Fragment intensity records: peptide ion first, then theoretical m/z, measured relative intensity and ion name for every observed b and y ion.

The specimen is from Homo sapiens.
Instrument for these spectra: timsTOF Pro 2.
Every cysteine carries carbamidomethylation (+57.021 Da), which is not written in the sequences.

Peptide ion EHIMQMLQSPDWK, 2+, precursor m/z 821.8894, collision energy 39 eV
380.193=80 (b3)
511.233=35 (b4)
545.272=17 (y4)
632.304=69 (y5)
639.292=61 (b5)
770.332=100 (b6)
1004.487=60 (y8)
1098.507=45 (b9)
1263.586=36 (y10)

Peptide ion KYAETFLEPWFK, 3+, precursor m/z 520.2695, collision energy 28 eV
577.313=97 (y4)
593.293=100 (b5)
706.356=56 (y5)
819.440=83 (y6)
982.488=55 (b8)

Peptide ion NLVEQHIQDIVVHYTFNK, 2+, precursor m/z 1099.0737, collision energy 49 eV
408.224=100 (y3)
809.394=34 (y6)
834.447=28 (b7)
1007.531=48 (y8)
1476.785=29 (y12)

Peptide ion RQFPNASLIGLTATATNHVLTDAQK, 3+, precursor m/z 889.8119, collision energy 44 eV
514.288=62 (b9++)
542.799=68 (b10++)
599.341=68 (b11++)
649.864=13 (b12++)
675.367=50 (y6)
685.383=53 (b13++)
735.881=66 (y14++)
771.425=78 (b15++)
911.495=48 (y8)
914.484=100 (b8)
934.018=69 (y18++)
947.500=22 (b18++)
997.034=74 (b19++)
1025.537=69 (y9)
1027.568=39 (b9)
1084.590=74 (b10)
1126.585=44 (y10)
1197.132=62 (b23++)
1197.622=49 (y11)
1197.674=46 (b11)
1261.161=50 (b24++)
1298.722=52 (b12)
1470.806=42 (b14)
1541.844=47 (b15)

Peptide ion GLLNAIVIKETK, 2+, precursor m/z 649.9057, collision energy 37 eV
377.203=43 (y3)
398.240=54 (b4)
469.277=29 (b5)
505.298=26 (y4)
582.361=34 (b6)
618.382=90 (y5)
717.451=54 (y6)
830.535=49 (y7)
901.572=87 (y8)
1015.615=100 (y9)
1128.699=37 (y10)

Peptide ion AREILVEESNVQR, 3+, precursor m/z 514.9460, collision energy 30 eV
258.648=62 (y4++)
402.246=25 (y3)
470.272=32 (b4)
514.275=53 (b9++)
516.289=57 (y4)
583.356=100 (b5)
603.321=43 (y5)
658.346=21 (y11++)
682.425=39 (b6)
732.363=66 (y6)
811.467=35 (b7)
861.406=46 (y7)
940.510=34 (b8)

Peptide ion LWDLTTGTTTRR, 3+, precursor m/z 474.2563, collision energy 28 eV
300.171=31 (b2)
415.198=38 (b3)
447.244=41 (y8++)
503.786=58 (y9++)
561.299=100 (y10++)
654.339=99 (y11++)
792.432=23 (y7)

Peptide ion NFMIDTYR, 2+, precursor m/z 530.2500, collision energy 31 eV
338.182=52 (y2)
393.159=56 (b3)
439.230=100 (y3)
554.257=51 (y4)
667.341=38 (y5)
798.381=29 (y6)